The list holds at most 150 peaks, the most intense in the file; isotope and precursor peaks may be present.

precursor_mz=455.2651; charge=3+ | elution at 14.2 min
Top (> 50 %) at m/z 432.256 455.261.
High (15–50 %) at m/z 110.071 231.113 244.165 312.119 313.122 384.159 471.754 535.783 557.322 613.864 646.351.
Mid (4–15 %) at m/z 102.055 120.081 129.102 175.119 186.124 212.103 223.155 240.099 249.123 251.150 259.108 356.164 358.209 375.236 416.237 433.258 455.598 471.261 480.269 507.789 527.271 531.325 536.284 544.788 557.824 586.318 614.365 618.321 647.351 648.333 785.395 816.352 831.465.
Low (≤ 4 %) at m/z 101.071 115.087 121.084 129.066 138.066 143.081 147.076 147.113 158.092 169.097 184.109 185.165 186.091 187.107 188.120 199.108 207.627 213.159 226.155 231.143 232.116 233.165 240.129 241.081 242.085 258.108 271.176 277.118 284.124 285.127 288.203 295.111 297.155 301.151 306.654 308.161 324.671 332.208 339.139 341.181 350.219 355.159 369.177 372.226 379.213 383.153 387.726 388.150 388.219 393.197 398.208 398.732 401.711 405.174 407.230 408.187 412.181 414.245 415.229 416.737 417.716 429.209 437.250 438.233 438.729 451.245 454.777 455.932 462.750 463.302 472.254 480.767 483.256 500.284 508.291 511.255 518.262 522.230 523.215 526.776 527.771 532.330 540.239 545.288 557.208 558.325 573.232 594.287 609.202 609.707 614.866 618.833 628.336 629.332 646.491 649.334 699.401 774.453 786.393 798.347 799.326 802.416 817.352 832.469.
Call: HLVLVPTRESGR
Assignment confidence: 0.99
Competing matches: none
Error: +0.2 ppm | Intensity explained: 19% | Bond coverage: 6 of 11 | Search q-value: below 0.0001 | Precursor neutral mass: 1362.773 Da
Assigned peaks: 102.055: immonium E, 110.071: immonium H, 158.092: y1-NH3, 175.119: y1, 223.155: a2, 251.150: b2, 332.208: b3-H2O, 350.219: b3, 393.197: y7-NH3²⁺, 401.711: y7²⁺, 451.245: y8²⁺, 463.302: b4, 507.789: y9²⁺, 508.291: y9²⁺ 13C, 557.322: y10²⁺, 557.824: y10²⁺ 13C, 558.325: y10²⁺ 13C2, 613.864: y11²⁺, 614.365: y11²⁺ 13C, 614.866: y11²⁺ 13C2, 785.395: y7-NH3, 786.393: y7-NH3 13C, 802.416: y7
Likely co-fragmented peptide: EFEQGKDVGSIR, 3+, precursor 455.57. Ions: 277.118: b2, 288.203: y2, 375.236: y3, 432.256: y4, 531.325: y5, 646.351: y6, 831.465: y8

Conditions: Biological source: Akkermansia muciniphila ATCC BAA-835. Sample conditions: strain: MucT (ATCC BAA-835); material: cells; medium: basal medium; treatment: vehicle control; time: 12 h. Digested with trypsin. Measured on Orbitrap Exploris 480 (HCD).